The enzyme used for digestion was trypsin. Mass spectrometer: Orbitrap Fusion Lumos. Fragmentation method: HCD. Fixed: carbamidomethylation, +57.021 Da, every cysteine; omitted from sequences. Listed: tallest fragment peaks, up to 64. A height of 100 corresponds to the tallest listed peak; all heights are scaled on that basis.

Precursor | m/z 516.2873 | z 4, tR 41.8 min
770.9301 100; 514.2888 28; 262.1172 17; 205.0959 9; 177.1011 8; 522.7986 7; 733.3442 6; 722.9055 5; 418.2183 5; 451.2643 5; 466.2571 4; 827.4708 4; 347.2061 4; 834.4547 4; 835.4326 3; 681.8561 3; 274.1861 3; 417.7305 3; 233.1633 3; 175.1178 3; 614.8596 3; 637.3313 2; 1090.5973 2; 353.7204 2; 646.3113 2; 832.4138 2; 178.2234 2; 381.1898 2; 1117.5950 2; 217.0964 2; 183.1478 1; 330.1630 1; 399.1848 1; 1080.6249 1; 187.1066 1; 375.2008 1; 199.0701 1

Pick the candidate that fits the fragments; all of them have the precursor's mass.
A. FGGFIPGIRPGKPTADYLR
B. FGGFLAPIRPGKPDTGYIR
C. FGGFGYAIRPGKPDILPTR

Choose A, FGGFIPGIRPGKPTADYLR. The matched b and y ions number 11 for A, 7 for B and 4 for C.

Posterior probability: 99%
Ions assigned:
175.1178 → y1
177.1011 → a2
205.0959 → b2
262.1172 → b3
375.2008 → internal GGFI
418.2183 → y7^2+
451.2643 → y3
514.2888 → y14^3+
637.3313 → y5
770.9301 → y14^2+
827.4708 → y15^2+
835.4326 → y7
1117.5950 → y10